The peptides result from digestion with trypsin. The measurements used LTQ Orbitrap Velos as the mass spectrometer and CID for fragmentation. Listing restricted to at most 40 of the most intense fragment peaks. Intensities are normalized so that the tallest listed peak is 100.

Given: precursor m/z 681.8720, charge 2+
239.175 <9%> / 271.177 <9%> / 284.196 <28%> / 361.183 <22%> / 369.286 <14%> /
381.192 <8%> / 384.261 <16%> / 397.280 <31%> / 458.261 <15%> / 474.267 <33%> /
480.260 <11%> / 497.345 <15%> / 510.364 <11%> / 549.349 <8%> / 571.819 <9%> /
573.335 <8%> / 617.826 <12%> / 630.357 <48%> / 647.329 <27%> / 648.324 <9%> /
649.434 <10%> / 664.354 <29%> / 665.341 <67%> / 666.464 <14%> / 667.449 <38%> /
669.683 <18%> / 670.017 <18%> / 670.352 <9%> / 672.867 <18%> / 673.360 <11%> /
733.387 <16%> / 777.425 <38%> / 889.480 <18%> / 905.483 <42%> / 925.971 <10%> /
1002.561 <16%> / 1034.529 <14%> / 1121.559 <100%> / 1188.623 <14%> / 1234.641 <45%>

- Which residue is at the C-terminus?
  Arginine, written R.

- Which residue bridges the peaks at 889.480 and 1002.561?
  The residue matching the gap of 113.081 is leucine or isoleucine (L/I), residue mass 113.084.

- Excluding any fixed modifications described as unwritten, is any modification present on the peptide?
  The answer is no.

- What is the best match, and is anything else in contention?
  KISEQFGVLGER - 99%

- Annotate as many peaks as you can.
  y3 361.183, b4 458.261, y4 474.267, y5 573.335, y11^2+ 617.826, y6 630.357, parent-H2O^2+ 672.867, parent-NH3^2+ 673.360, b6 733.387, y7 777.425, b8 889.480, y8 905.483, b9 1002.561, y9 1034.529, y10 1121.559, b11 1188.623, y11 1234.641

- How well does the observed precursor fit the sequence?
  Taking 681.8724 as the calculated m/z, the error equals -0.6 ppm.

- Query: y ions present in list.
  y3, y4, y5, y6, y7, y8, y9, y10 and y11.

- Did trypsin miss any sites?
  Cleavage was missed after K1, for a total of 1.